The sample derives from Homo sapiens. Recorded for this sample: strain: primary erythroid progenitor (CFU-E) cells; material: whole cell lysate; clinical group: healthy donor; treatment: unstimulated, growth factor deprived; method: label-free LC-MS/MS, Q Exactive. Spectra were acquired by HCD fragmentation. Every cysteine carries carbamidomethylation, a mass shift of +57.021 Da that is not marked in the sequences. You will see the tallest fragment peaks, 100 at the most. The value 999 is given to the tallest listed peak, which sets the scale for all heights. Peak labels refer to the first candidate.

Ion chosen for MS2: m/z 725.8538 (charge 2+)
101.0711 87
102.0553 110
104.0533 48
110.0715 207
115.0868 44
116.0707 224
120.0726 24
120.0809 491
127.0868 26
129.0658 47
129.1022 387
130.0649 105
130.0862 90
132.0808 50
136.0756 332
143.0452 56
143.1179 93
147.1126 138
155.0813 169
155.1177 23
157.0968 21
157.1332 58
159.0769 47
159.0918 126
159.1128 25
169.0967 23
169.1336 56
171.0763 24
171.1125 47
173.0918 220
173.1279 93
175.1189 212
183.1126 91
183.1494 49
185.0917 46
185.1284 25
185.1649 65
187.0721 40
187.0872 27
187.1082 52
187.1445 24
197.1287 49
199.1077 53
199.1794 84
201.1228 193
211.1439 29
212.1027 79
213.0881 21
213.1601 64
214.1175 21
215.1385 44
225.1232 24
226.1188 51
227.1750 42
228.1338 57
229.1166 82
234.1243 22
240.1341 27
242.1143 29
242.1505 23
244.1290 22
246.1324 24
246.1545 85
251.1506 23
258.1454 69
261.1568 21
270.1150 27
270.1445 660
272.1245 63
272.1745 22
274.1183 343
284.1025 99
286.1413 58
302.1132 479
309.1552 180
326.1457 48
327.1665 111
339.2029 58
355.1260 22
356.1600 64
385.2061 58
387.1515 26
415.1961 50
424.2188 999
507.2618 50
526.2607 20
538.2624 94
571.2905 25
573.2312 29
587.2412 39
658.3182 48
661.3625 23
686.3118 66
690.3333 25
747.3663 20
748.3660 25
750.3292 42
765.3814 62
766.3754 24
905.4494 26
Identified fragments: 116.0707 -> y1, 155.0813 -> y2-H2O, 159.0918 -> Imm-W, 173.0918 -> y2, 212.1027 -> GPG internal, 270.1445 -> y3, 272.1245 -> DGV internal, 274.1183 -> a2, 284.1025 -> b2-H2O, 286.1413 -> IDG internal, 302.1132 -> b2, 309.1552 -> y4-H2O, 326.1457 -> NNP internal, 327.1665 -> y4, 385.2061 -> IDGV internal, 415.1961 -> b3, 424.2188 -> y5, 538.2624 -> y6, 587.2412 -> b5, 658.3182 -> a6, 686.3118 -> b6, 748.3660 -> y8-NH3, 765.3814 -> y8
Suggested sequence: DWIDGVLNNPGPGP
Match confidence: 99%
Next best: none in contention
Monoisotopic mass: 1449.6888 Da
Precursor mass error: +2.9 ppm
Matched intensity: 46%
Bond coverage: 10 of 13
Source protein: Azurocidin (AZU1, P20160)
Residues: 237-250
Observed mass: 1449.693 Da